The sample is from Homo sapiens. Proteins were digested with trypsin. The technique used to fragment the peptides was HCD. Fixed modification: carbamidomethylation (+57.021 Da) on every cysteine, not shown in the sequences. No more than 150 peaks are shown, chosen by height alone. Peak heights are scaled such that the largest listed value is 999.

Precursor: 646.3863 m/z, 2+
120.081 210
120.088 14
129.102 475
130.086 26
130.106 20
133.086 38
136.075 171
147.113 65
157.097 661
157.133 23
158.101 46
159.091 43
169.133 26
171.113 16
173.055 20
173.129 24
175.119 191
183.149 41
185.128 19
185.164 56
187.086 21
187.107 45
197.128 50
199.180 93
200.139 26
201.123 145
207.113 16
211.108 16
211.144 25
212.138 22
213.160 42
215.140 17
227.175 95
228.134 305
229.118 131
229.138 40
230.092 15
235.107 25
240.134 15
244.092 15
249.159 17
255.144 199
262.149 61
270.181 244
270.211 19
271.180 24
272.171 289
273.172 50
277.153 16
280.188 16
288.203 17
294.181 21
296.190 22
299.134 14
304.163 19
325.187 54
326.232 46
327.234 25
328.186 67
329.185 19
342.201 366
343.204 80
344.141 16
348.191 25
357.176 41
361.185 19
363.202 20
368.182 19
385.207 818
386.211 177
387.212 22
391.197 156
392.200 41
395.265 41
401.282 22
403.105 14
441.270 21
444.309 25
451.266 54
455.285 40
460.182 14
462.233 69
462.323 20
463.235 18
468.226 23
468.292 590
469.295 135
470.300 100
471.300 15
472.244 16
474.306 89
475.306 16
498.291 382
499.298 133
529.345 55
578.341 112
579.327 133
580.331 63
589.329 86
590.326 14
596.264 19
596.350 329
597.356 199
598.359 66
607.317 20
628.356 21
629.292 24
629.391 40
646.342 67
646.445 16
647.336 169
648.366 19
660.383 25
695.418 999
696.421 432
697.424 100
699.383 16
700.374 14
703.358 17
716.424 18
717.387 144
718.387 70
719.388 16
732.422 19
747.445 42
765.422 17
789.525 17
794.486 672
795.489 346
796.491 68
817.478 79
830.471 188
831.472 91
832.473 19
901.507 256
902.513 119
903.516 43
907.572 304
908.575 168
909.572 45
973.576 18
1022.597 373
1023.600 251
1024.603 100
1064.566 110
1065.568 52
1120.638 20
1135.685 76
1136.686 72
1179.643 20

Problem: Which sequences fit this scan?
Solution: [Carbamyl]-LLDLVVQPVPR
Reliability: very strong

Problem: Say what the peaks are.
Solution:
175.119  y1
272.171  y2
468.292  y4
596.350  y5
695.418  y6
794.486  y7
907.572  y8
1022.597  y9
1135.685  y10
157.097  b1
270.181  b2
385.207  b3
498.291  b4
255.144  y2-NH3
451.266  y4-NH3
579.327  y5-NH3
129.102  a1
470.300  a4
169.133  internal PV-CO
185.164  internal LV-CO
197.128  internal PV
200.139  internal VQ-CO
201.123  internal LD-CO
213.160  internal LV
228.134  internal VQ
229.118  internal LD
294.181  internal PVP
325.187  internal VQP
328.186  internal DLV
342.201  internal LDL
441.270  internal LDLV
130.106  a1 M+1
158.101  b1 M+1
229.138  internal VQ M+1
273.172  y2 M+1
343.204  internal LDL M+1
386.211  b3 M+1
387.212  b3 M+2
469.295  y4 M+1
471.300  a4 M+1
499.298  b4 M+1
580.331  y5-NH3 M+1
597.356  y5 M+1
598.359  y5 M+2
696.421  y6 M+1
697.424  y6 M+2
795.489  y7 M+1
796.491  y7 M+2
908.575  y8 M+1
909.572  y8 M+2
1023.600  y9 M+1
1024.603  y9 M+2
1136.686  y10 M+1

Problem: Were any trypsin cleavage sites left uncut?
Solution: There are none.

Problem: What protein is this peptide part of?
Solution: Protein ELYS (AHCTF1, Q8WYP5), residues 1117 to 1127.

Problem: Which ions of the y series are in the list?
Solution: y1, y2, y4, y5, y6, y7, y8, y9 and y10.